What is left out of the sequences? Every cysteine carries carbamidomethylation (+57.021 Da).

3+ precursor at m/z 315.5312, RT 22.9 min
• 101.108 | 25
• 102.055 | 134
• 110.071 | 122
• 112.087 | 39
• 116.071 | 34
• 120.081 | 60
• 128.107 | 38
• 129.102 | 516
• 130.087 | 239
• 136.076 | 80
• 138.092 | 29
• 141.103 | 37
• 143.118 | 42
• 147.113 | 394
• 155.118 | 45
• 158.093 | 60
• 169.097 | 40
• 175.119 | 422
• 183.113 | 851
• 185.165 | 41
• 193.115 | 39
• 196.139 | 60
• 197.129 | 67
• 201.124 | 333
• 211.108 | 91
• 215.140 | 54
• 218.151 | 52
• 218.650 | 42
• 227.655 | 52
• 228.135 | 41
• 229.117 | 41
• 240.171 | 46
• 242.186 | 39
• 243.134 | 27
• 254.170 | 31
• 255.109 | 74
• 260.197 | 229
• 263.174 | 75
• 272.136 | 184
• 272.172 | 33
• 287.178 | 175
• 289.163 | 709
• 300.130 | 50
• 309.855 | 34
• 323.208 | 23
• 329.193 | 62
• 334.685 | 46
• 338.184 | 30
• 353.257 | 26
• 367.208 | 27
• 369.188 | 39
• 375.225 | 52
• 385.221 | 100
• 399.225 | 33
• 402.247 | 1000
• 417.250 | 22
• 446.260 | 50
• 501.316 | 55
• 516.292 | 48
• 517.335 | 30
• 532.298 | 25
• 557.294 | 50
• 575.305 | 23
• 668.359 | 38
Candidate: KKLEADLK
Confidence: very strong, 99%
Modifications: none; Error: +1.6 ppm; Backbone bonds with an ion: 6 of 7; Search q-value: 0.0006; Neutral mass: 943.572 Da
Fragment matches:
  147.113 y_1
  260.197 y_2
  375.225 y_3
  446.260 y_4
  575.305 y_5
  129.102 b_2 2+
  130.087 y_1-NH3
  242.186 y_2-H2O
  557.294 y_5-H2O
  240.171 b_2-NH3
  353.257 b_3-NH3
  668.359 b_6-NH3
  334.685 b_6-NH3 2+
  101.108 a_1
  309.855 precursor-NH3 3+
  102.055 imm. E

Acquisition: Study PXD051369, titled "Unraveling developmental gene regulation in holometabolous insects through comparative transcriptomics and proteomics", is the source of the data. Species sampled: Bombyx mori. Sample details: material: whole animal; time: pupa, day 3 post-pupation; stage: pupa. Cleaved with trypsin. The peptide ions were fragmented by HCD; the mass spectrometer was Orbitrap Exploris 480.